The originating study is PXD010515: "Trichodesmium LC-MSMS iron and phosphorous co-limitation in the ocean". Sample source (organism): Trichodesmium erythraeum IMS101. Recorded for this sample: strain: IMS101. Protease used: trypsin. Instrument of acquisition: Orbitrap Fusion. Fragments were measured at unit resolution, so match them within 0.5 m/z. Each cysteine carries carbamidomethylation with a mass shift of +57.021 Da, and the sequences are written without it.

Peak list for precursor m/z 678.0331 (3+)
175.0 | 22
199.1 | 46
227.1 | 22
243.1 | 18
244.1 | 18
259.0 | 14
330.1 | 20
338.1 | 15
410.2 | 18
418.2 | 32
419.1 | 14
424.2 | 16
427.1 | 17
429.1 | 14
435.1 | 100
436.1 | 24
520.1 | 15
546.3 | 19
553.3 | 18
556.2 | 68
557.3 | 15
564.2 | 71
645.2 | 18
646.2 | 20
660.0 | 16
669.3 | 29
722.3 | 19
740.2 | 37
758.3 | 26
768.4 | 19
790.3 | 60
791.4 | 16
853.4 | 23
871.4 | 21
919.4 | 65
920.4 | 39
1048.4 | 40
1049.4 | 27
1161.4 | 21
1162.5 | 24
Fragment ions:
175.0: y1
199.1: a2
227.1: b2
338.1: y2
418.2: y3-NH3
427.1: b4
435.1: y3
546.3: y4-H2O
556.2: b5
564.2: y4
669.3: b12-H2O²⁺
740.2: b7-H2O
758.3: b7
790.3: y6
791.4: y6 iso1
871.4: b8
919.4: y7
920.4: y7 iso1
1048.4: y8
1049.4: y8 iso1
1161.4: y9
Matches:
  LIAEETTILEEILEPYR [0.99]
Modifications: none
Elemental formula: C92H150N20O31
Monoisotopic mass: 2031.0776 Da
Error: -0.1 ppm
Intensity explained: 70%
Cleavages seen: 12 of 16
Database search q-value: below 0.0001
Source protein: Nitrogenase iron-molybdenum cofactor biosynthesis protein NifE (nifEN, Q9KJL7)
Location: 303-319
Neutral mass: 2031.077 Da